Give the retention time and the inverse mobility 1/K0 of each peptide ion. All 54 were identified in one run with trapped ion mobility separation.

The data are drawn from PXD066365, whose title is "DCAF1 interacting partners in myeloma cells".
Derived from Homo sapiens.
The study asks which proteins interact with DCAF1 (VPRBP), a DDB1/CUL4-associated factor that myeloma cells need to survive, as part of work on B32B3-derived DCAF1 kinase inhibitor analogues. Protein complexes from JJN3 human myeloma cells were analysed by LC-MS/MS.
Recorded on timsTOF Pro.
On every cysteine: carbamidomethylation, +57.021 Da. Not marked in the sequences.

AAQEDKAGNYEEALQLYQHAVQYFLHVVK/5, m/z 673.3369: 112.5 min, 1/K0 0.910
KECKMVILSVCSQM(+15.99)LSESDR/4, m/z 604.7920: 85.7 min, 1/K0 0.854
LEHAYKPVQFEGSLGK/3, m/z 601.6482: 54.0 min, 1/K0 0.853
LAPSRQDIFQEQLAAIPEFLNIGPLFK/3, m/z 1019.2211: 115.9 min, 1/K0 1.047
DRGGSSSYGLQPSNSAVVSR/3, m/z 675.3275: 50.5 min, 1/K0 0.833
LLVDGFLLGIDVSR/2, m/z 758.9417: 109.4 min, 1/K0 1.012
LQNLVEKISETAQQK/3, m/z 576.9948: 70.3 min, 1/K0 0.864
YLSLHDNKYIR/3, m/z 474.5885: 48.8 min, 1/K0 0.791
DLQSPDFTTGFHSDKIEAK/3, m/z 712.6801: 69.6 min, 1/K0 0.907
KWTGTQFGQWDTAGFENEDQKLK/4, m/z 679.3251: 81.4 min, 1/K0 0.901
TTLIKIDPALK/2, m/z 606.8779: 66.4 min, 1/K0 0.923
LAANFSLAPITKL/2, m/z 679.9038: 97.3 min, 1/K0 0.962
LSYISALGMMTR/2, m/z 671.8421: 94.3 min, 1/K0 0.954
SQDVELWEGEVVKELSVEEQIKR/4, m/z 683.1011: 99.3 min, 1/K0 0.921
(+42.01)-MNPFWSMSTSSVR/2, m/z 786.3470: 105.6 min, 1/K0 1.059
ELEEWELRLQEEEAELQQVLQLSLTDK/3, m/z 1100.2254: 117.5 min, 1/K0 1.087
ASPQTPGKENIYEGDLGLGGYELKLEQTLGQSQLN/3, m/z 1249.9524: 104.6 min, 1/K0 1.205
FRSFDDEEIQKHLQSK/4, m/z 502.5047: 56.5 min, 1/K0 0.770
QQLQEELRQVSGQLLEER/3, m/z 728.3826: 92.8 min, 1/K0 0.909
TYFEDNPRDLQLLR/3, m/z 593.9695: 81.7 min, 1/K0 0.870
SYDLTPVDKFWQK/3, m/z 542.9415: 86.0 min, 1/K0 0.841
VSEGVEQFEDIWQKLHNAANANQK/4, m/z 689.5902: 97.2 min, 1/K0 0.885
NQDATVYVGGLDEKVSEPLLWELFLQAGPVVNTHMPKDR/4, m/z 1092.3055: 110.9 min, 1/K0 1.167
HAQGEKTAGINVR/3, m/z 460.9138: 12.4 min, 1/K0 0.769
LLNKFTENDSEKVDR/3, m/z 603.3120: 44.0 min, 1/K0 0.857
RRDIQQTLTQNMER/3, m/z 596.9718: 47.9 min, 1/K0 0.813
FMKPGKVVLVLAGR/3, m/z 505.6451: 69.0 min, 1/K0 0.820
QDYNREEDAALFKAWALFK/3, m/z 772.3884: 99.5 min, 1/K0 1.010
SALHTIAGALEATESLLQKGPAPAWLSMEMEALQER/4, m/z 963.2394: 118.1 min, 1/K0 0.988
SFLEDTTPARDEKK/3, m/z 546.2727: 40.2 min, 1/K0 0.793
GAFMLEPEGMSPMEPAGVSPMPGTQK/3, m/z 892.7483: 98.3 min, 1/K0 0.954
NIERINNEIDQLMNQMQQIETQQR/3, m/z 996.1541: 106.7 min, 1/K0 1.010
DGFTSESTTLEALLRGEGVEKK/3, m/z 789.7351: 95.6 min, 1/K0 1.024
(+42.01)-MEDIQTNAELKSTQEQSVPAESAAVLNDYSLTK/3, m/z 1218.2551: 99.0 min, 1/K0 1.176
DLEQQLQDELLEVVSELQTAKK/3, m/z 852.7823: 118.4 min, 1/K0 1.054
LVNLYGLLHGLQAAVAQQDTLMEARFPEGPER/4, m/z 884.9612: 114.0 min, 1/K0 1.066
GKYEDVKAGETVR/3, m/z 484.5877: 32.5 min, 1/K0 0.786
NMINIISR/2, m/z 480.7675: 65.0 min, 1/K0 0.817
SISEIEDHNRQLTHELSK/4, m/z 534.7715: 52.3 min, 1/K0 0.786
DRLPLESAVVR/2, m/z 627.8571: 62.1 min, 1/K0 0.926
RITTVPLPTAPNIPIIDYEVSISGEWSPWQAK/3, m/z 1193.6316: 112.9 min, 1/K0 1.109
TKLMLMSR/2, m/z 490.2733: 44.6 min, 1/K0 0.833
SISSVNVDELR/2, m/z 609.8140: 62.9 min, 1/K0 0.892
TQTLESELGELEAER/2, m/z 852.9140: 90.3 min, 1/K0 1.050
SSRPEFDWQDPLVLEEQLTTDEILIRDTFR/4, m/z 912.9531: 115.6 min, 1/K0 1.007
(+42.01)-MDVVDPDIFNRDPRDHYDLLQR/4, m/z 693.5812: 98.5 min, 1/K0 0.895
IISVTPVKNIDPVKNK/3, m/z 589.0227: 57.9 min, 1/K0 0.862
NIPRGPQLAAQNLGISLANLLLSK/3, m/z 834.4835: 110.9 min, 1/K0 0.962
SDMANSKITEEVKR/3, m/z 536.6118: 38.8 min, 1/K0 0.797
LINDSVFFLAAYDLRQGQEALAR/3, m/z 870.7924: 109.9 min, 1/K0 0.979
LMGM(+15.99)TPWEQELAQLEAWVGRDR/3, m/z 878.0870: 113.4 min, 1/K0 1.041
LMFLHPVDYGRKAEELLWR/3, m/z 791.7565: 96.5 min, 1/K0 0.921
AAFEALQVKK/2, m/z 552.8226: 45.4 min, 1/K0 0.869
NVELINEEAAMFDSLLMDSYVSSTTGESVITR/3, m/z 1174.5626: 119.3 min, 1/K0 1.138